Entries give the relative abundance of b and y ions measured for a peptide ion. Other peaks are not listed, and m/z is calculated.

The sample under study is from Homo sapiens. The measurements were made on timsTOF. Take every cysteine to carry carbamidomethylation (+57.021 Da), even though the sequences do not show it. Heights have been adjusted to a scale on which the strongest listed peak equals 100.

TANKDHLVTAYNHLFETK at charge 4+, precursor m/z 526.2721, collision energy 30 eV
picco 248.160 int. 48 <y2+>
picco 334.162 int. 29 <b6++>
picco 377.203 int. 37 <y3+>
picco 387.711 int. 47 <y6++>
picco 390.704 int. 35 <b7++>
picco 440.238 int. 42 <b8++>
picco 444.732 int. 24 <y7++>
picco 490.762 int. 23 <b9++>
picco 524.271 int. 58 <y4+>
picco 526.264 int. 27 <y8++>
picco 526.280 int. 30 <b10++>
picco 530.257 int. 27 <b5+>
picco 561.783 int. 17 <y9++>
picco 612.306 int. 27 <y10++>
picco 637.356 int. 30 <y5+>
picco 661.841 int. 42 <y11++>
picco 664.833 int. 19 <b12++>
picco 667.316 int. 100 <b6+>
picco 718.383 int. 27 <y12++>
picco 733.363 int. 38 <b13++>
picco 774.414 int. 40 <y6+>
picco 780.400 int. 21 <b7+>
picco 786.912 int. 25 <y13++>
picco 844.426 int. 31 <y14++>
picco 879.468 int. 12 <b8+>
picco 888.457 int. 13 <y7+>
picco 908.473 int. 11 <y15++>
picco 965.495 int. 6 <y16++>
picco 980.516 int. 13 <b9+>
picco 1051.521 int. 28 <y8+>
picco 1051.553 int. 24 <b10+>
picco 1122.558 int. 13 <y9+>
picco 1223.605 int. 12 <y10+>
picco 1328.659 int. 16 <b12+>

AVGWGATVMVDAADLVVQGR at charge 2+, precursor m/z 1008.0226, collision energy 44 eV
picco 232.140 int. 47 <y2+>
picco 360.199 int. 100 <y3+>
picco 414.214 int. 78 <b4+>
picco 459.267 int. 49 <y4+>
picco 471.235 int. 39 <b5+>
picco 542.272 int. 53 <b6+>
picco 558.336 int. 78 <y5+>
picco 643.320 int. 58 <b7+>
picco 671.420 int. 42 <y6+>
picco 742.388 int. 35 <b8+>
picco 786.447 int. 37 <y7+>
picco 857.484 int. 64 <y8+>
picco 873.429 int. 95 <b9+>
picco 928.521 int. 45 <y9+>
picco 972.497 int. 29 <b10+>
picco 1043.548 int. 54 <y10+>
picco 1142.616 int. 24 <y11+>
picco 1229.598 int. 42 <b13+>
picco 1273.657 int. 63 <y12+>
picco 1344.625 int. 54 <b14+>
picco 1372.725 int. 24 <y13+>
picco 1601.832 int. 32 <y16+>

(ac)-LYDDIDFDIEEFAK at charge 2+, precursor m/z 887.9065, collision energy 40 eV
picco 319.165 int. 18 <b2+>
picco 365.218 int. 13 <y3+>
picco 434.192 int. 14 <b3+>
picco 494.261 int. 11 <y4+>
picco 549.219 int. 100 <b4+>
picco 623.304 int. 26 <y5+>
picco 662.303 int. 8 <b5+>
picco 736.388 int. 22 <y6+>
picco 777.330 int. 18 <b6+>
picco 851.415 int. 14 <y7+>
picco 924.399 int. 6 <b7+>
picco 998.483 int. 26 <y8+>
picco 1039.426 int. 10 <b8+>
picco 1113.510 int. 33 <y9+>
picco 1152.510 int. 9 <b9+>
picco 1226.594 int. 4 <y10+>
picco 1341.621 int. 8 <y11+>
picco 1456.648 int. 15 <y12+>
picco 1619.711 int. 5 <y13+>

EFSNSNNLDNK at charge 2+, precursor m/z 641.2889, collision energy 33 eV
picco 261.156 int. 100 <y2+>
picco 277.118 int. 52 <b2+>
picco 376.183 int. 93 <y3+>
picco 489.267 int. 98 <y4+>
picco 603.310 int. 81 <y5+>
picco 717.353 int. 98 <y6+>
picco 804.385 int. 79 <y7+>
picco 906.395 int. 25 <b8+>
picco 918.428 int. 54 <y8+>
picco 1005.460 int. 92 <y9+>
picco 1152.528 int. 26 <y10+>

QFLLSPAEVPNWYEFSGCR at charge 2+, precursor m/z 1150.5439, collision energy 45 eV
picco 276.134 int. 31 <b2+>
picco 389.218 int. 56 <b3+>
picco 392.171 int. 28 <y3+>
picco 479.203 int. 100 <y4+>
picco 502.302 int. 48 <b4+>
picco 589.334 int. 75 <b5+>
picco 757.424 int. 39 <b7+>
picco 886.467 int. 31 <b8+>
picco 918.377 int. 31 <y7+>
picco 985.535 int. 82 <b9+>
picco 1104.457 int. 30 <y8+>
picco 1196.631 int. 33 <b11+>
picco 1315.552 int. 26 <y10+>
picco 1382.710 int. 40 <b12+>

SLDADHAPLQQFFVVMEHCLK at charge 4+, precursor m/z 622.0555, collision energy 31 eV
picco 420.228 int. 61 <y3+>
picco 458.723 int. 100 <y7++>
picco 502.214 int. 23 <b5+>
picco 557.286 int. 29 <y4+>
picco 581.791 int. 83 <y9++>
picco 588.786 int. 40 <b11++>
picco 655.325 int. 39 <y10++>
picco 662.320 int. 83 <b12++>
picco 686.329 int. 26 <y5+>
picco 710.310 int. 38 <b7+>
picco 807.363 int. 31 <b8+>
picco 817.370 int. 69 <y6+>
picco 916.438 int. 56 <y7+>
picco 920.447 int. 43 <b9+>
picco 1015.506 int. 30 <y8+>
picco 1048.506 int. 28 <b10+>
picco 1162.575 int. 31 <y9+>
picco 1437.702 int. 27 <y11+>

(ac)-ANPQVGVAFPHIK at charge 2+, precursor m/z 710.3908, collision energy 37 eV
picco 453.209 int. 33 <b4+>
picco 494.309 int. 55 <y4+>
picco 552.278 int. 76 <b5+>
picco 609.299 int. 48 <b6+>
picco 641.377 int. 59 <y5+>
picco 712.414 int. 100 <y6+>
picco 779.405 int. 100 <b8+>
picco 811.482 int. 35 <y7+>
picco 868.504 int. 73 <y8+>
picco 967.572 int. 76 <y9+>

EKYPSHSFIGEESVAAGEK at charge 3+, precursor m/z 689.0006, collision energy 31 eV
picco 258.145 int. 46 <b2+>
picco 333.177 int. 74 <y3+>
picco 404.214 int. 85 <y4+>
picco 415.196 int. 39 <b7++>
picco 421.208 int. 38 <b3+>
picco 475.251 int. 85 <y5+>
picco 488.730 int. 73 <b8++>
picco 488.733 int. 84 <y10++>
picco 545.272 int. 83 <b9++>
picco 545.275 int. 46 <y11++>
picco 573.783 int. 92 <b10++>
picco 574.320 int. 100 <y6+>
picco 618.809 int. 35 <y12++>
picco 638.304 int. 83 <b11++>
picco 661.352 int. 50 <y7+>
picco 702.825 int. 59 <b12++>
picco 730.854 int. 43 <y14++>
picco 742.352 int. 73 <b6+>
picco 746.341 int. 21 <b13++>
picco 774.370 int. 40 <y15++>
picco 790.394 int. 38 <y8+>
picco 822.897 int. 60 <y16++>
picco 829.384 int. 47 <b7+>
picco 831.394 int. 59 <b15++>
picco 904.429 int. 56 <y17++>
picco 919.437 int. 53 <y9+>
picco 968.476 int. 51 <y18++>
picco 976.452 int. 50 <b8+>
picco 976.458 int. 46 <y10+>
picco 1089.536 int. 29 <b9+>
picco 1089.542 int. 48 <y11+>
picco 1236.611 int. 53 <y12+>
picco 1323.643 int. 50 <y13+>

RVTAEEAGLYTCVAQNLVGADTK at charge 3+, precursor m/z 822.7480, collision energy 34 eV
picco 428.262 int. 52 <b4+>
picco 557.304 int. 54 <b5+>
picco 686.347 int. 65 <b6+>
picco 688.846 int. 41 <y13++>
picco 761.372 int. 88 <b14++>
picco 814.405 int. 59 <b8+>
picco 817.441 int. 39 <y8+>
picco 882.423 int. 42 <b16++>
picco 890.949 int. 100 <y17++>
picco 945.500 int. 47 <y9+>
picco 955.470 int. 63 <y18++>
picco 1019.991 int. 51 <y19++>
picco 1115.605 int. 41 <y11+>
picco 1191.600 int. 25 <b11+>